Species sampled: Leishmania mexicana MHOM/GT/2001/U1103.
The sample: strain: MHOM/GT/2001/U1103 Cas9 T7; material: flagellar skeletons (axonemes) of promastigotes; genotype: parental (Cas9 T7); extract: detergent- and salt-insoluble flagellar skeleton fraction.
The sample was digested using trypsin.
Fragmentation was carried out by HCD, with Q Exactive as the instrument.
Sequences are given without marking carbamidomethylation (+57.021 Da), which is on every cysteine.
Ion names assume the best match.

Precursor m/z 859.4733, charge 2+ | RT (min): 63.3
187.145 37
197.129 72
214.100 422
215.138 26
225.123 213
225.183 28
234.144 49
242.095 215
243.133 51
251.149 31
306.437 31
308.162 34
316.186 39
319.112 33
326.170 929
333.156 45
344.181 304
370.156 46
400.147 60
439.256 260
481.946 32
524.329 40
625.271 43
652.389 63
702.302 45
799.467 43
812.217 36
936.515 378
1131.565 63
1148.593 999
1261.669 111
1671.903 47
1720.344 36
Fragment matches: {"y4": 524.329, "y5 +Q": 652.389, "y7 +HF": 936.515, "y9 +PD": 1148.593, "y10 +I": 1261.669, "b2 +[Acetyl]-SL": 243.133, "b3 +T": 344.181, "y9-17": 1131.565, "b2-18": 225.123, "b3-18": 326.170, "b4-18": 439.256, "a2": 215.138, "a3": 316.186, "internal HI": 251.149, "internal PDHFQ": 625.271}
Top hit: [Acetyl]-SLTLIPDHFQHIVR, 99%
Mods: acetylation on the N-terminus | Molecular formula: C79H124N22O21 | Theoretical neutral mass: 1716.9311 Da | Precursor mass error: +0.5 ppm | Share of listed intensity explained: 73% | Bonds covered: 7 of 13 | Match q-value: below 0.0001 | Source protein: Putative 40S ribosomal protein S18 (LMXM_36_0930, E9ASL3) | Organism: Leishmania mexicana | Stretches of unproven order: S1-L2, P6-D7, H8-F9, H11-R14